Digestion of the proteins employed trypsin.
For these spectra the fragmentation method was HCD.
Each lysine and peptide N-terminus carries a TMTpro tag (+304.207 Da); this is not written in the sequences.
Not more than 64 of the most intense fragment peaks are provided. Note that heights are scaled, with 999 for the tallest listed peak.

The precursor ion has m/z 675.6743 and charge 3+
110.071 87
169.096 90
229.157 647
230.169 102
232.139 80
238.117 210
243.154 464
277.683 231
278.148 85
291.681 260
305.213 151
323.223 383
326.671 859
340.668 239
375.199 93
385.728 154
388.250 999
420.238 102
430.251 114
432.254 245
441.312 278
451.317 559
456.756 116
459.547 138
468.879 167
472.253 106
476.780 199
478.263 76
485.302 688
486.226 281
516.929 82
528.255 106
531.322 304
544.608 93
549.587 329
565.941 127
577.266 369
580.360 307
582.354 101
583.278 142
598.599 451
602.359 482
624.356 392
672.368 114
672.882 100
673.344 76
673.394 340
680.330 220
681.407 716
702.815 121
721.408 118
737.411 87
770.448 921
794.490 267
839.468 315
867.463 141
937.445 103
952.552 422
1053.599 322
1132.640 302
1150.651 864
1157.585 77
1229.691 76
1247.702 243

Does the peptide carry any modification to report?
Yes. Mods: phosphorylation on T1 and phosphorylation on S8.

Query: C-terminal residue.
Residue: arginine (R).

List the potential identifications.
{"T[+79.9663]PPPPTLS[+79.9663]PAAVTVGR": "near certain"}

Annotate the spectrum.
* 169.10 = int. PA
* 232.14 = y2
* 305.21 = tag ion
* 385.73 = y8^2+
* 420.24 = y9-98^2+
* 432.25 = y4
* 476.78 = y10-98^2+
* 485.30 = b2-98
* 486.23 = b1
* 531.32 = y5
* 582.35 = b3-98
* 583.28 = b2
* 602.36 = y6
* 624.36 = y13-98^2+
* 672.88 = y14-98^2+
* 673.34 = y13^2+
* 673.39 = y7
* 680.33 = b3
* 721.41 = y15-98^2+
* 770.45 = y8
* 839.47 = y9-98
* 937.45 = y9
* 952.55 = y10-98
* 1053.60 = y11-98
* 1150.65 = y12-98
* 1157.59 = b8-98
* 1247.70 = y13-98